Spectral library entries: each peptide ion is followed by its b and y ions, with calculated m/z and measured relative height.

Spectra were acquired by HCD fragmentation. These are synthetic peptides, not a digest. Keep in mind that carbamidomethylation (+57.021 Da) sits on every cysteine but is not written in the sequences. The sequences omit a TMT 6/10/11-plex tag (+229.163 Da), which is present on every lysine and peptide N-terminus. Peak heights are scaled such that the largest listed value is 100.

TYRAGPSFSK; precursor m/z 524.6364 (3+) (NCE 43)
325.695[28.0] [b3++];
331.218[30.0] [b1+];
376.276[73.0] [y1+];
389.724[9.0] [b5++];
397.734[8.0] [y5++];
438.250[5.0] [b6++];
463.308[100.0] [y2+];
481.766[9.0] [b7++];
494.281[22.0] [b2+];
555.301[3.0] [b8++];
598.817[10.0] [b9++];
610.376[50.0] [y3+];
621.346[11.0] [y9++];
650.382[4.0] [b3+];
697.408[51.0] [y4+];
721.419[3.0] [b4+];
778.441[4.0] [b5+];
794.461[15.0] [y5+];
851.482[15.0] [y6+];
922.520[12.0] [y7+]

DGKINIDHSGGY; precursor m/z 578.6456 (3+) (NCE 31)
182.081[3.0] [y1+];
239.103[5.0] [y2+];
345.197[2.0] [b1+];
380.242[2.0] [b3++];
383.156[2.0] [y4+];
436.784[3.0] [b4++];
493.805[11.0] [b5++];
520.215[4.0] [y5+];
550.347[7.0] [b6++];
607.861[100.0] [b7++];
635.242[2.0] [y6+];
676.390[14.0] [b8++];
695.370[2.0] [y11++];
719.906[1.0] [b9++];
776.928[1.0] [b11++];
1214.714[1.0] [b7+]

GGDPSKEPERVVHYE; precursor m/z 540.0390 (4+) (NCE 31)
148.060[5.7] [y1+];
311.124[31.4] [y2+];
448.183[2.9] [y3+];
459.240[82.9] [b3+];
500.795[5.7] [b6++];
514.762[14.3] [y8++];
565.316[20.0] [b7++];
566.972[100.0] [y12+++];
570.658[22.9] [b12+++];
616.344[100.0] [b13+++]

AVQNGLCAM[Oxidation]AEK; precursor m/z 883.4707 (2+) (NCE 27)
301.207[68.5] [b1+];
376.276[90.7] [y1+];
400.276[100.0] [b2+];
505.318[27.8] [y2+];
528.334[77.8] [b3+];
576.355[33.3] [y3+];
642.377[59.3] [b4+];
683.836[9.3] [y10++];
699.399[24.1] [b5+];
723.391[22.2] [y4+];
733.371[9.3] [y11++];
794.428[24.1] [y5+];
812.483[48.1] [b6+];
954.459[42.6] [y6+];
972.513[27.8] [b7+];
1043.551[18.5] [b8+];
1067.543[9.3] [y7+];
1124.564[24.1] [y8+];
1190.586[11.1] [b9+];
1238.607[27.8] [y9+];
1261.623[7.4] [b10+];
1366.666[18.5] [y10+];
1390.666[25.9] [b11+];
1465.734[11.1] [y11+]

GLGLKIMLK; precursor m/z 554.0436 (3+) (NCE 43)
287.192[53.0] [b1+];
376.276[100.0] [y1+];
400.276[37.0] [b2+];
457.297[46.0] [b3+];
464.323[85.0] [b5++];
489.360[54.0] [y2+];
520.865[49.0] [b6++];
545.875[22.0] [y5++];
570.381[38.0] [b4+];
586.385[62.0] [b7++];
602.417[13.0] [y6++];
620.400[74.0] [y3+];
630.928[39.0] [y7++];
642.928[20.0] [b8++];
687.470[14.0] [y8++];
733.484[49.0] [y4+];
927.639[8.0] [b5+];
1040.723[4.0] [b6+];
1090.742[4.0] [y5+];
1171.764[4.0] [b7+]

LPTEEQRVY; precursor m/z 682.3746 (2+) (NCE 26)
182.081[1.0] [y1+];
281.150[2.0] [y2+];
343.254[62.0] [b1+];
437.251[1.0] [y3+];
511.251[4.0] [y8++];
541.355[2.0] [b3+];
542.303[24.0] [b7++];
565.309[29.0] [y4+];
591.838[16.0] [b8++];
670.397[17.0] [b4+];
694.352[10.0] [y5+];
799.440[31.0] [b5+];
823.394[2.0] [y6+];
924.442[2.0] [y7+];
927.498[4.0] [b6+];
1021.495[100.0] [y8+]

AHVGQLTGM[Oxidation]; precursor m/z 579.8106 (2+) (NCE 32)
166.053[40.0] [y1+];
223.075[37.0] [y2+];
297.682[7.0] [b4++];
301.207[8.0] [b1+];
324.122[23.0] [y3+];
361.711[100.0] [b5++];
418.253[29.0] [b6++];
437.206[6.0] [y4+];
438.266[43.0] [b2+];
468.777[9.0] [b7++];
497.288[17.0] [b8++];
537.335[32.0] [b3+];
565.265[1.0] [y5+];
594.356[29.0] [b4+];
622.286[2.0] [y6+];
722.415[63.0] [b5+];
835.499[31.0] [b6+];
936.546[9.0] [b7+];
993.568[7.0] [b8+]

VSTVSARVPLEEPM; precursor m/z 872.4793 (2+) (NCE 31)
150.058[4.0] [y1+];
247.111[45.0] [y2+];
329.239[30.0] [b1+];
376.154[2.0] [y3+];
416.271[9.0] [b2+];
465.782[11.0] [b7++];
515.316[7.0] [b8++];
517.318[8.0] [b3+];
563.843[2.0] [b9++];
616.387[7.0] [b4+];
620.385[5.0] [b10++];
684.906[41.0] [b11++];
703.419[4.0] [b5+];
715.333[8.0] [y6+];
749.427[100.0] [b12++];
774.456[2.0] [b6+];
797.954[10.0] [b13++];
814.401[2.0] [y7+];
930.557[4.0] [b7+];
970.503[2.0] [y8+];
1029.625[6.0] [b8+];
1041.540[2.0] [y9+];
1128.572[6.0] [y10+];
1227.640[3.0] [y11+];
1239.762[1.0] [b10+];
1328.688[3.0] [y12+];
1368.805[3.0] [b11+];
1415.720[12.0] [y13+];
1497.847[6.0] [b12+]